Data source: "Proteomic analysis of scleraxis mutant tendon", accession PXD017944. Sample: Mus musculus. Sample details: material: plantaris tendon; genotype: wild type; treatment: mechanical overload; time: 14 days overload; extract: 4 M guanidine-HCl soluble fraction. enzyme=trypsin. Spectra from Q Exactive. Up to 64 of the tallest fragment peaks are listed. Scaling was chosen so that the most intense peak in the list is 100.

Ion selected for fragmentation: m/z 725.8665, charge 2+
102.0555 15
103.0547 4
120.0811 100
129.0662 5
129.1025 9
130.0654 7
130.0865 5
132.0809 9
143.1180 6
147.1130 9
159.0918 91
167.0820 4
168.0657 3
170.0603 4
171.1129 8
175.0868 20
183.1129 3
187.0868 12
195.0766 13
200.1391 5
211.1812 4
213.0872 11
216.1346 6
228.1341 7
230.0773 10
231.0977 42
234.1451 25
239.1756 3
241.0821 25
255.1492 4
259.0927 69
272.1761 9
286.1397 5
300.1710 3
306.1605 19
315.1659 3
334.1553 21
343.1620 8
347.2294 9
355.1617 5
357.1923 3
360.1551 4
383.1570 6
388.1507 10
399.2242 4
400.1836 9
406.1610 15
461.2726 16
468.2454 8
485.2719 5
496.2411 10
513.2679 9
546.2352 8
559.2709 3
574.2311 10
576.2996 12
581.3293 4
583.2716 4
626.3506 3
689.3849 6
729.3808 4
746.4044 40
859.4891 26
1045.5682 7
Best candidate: EEFWLGLDNLSK (99%)
Chemical formula: C67H99N15O21; Calculated mass: 1449.7140 Da; Explained intensity: 80%; Bonds covered: 10 of 11; Protein match: Tenascin (Tnc, Q80YX1); Position in protein: 1961-1972; Taxon: Mus musculus; Neutral mass: 1449.718 Da; Residues whose order the peaks leave open: none
Fragment assignments: 102.0555 = a1; 120.0811 = imm F; 129.1025 = y1-18; 130.0865 = y1-17; 143.1180 = LG-28 internal; 147.1130 = y1; 159.0918 = imm W; 171.1129 = LG internal; 200.1391 = NL-28 internal; 216.1346 = y2-18; 228.1341 = NL internal; 230.0773 = DN internal; 231.0977 = a2; 234.1451 = y2; 241.0821 = b2-18; 259.0927 = b2; 272.1761 = WL-28 internal; 286.1397 = GLD internal; 300.1710 = WL internal; 306.1605 = FW-28 internal; 315.1659 = NLS internal; 334.1553 = FW internal; 343.1620 = LDN internal; 347.2294 = y3; 357.1923 = WLG internal; 388.1507 = b3-18; 399.2242 = LGLD internal; 400.1836 = GLDN internal; 406.1610 = b3; 461.2726 = y4; 559.2709 = y5-17; 574.2311 = b4-18; 576.2996 = y5; 689.3849 = y6; 729.3808 = y7-17; 746.4044 = y7; 859.4891 = y8; 1045.5682 = y9